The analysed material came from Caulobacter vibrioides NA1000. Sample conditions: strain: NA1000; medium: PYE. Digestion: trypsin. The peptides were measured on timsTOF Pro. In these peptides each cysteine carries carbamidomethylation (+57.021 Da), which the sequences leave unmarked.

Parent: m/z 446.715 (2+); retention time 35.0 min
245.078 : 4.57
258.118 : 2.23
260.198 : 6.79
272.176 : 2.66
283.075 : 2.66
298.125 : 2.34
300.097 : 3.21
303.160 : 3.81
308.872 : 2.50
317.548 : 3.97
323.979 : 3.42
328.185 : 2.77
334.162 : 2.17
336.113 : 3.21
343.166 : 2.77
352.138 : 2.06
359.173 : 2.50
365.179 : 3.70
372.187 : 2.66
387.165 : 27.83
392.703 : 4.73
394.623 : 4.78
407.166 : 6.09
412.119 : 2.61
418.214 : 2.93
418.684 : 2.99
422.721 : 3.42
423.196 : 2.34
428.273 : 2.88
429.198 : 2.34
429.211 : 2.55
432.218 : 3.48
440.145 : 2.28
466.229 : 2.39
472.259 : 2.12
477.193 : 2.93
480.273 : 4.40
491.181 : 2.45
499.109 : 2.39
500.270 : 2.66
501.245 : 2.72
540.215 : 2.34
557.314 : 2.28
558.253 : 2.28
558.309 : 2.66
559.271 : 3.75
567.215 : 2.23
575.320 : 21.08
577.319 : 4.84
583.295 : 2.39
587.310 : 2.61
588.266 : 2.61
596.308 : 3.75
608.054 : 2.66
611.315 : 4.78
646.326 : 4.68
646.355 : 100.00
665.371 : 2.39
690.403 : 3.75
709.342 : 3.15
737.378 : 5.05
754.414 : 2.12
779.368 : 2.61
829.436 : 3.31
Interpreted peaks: 260.198 y2 +IK | 575.320 y4 +EW | 646.355 y5 +A | 557.314 y4-H2O | 300.097 b3-H2O | 387.165 int(AEW) | 429.211 int(EWI)
Potential peptides:
1. DMAEWIK: 70%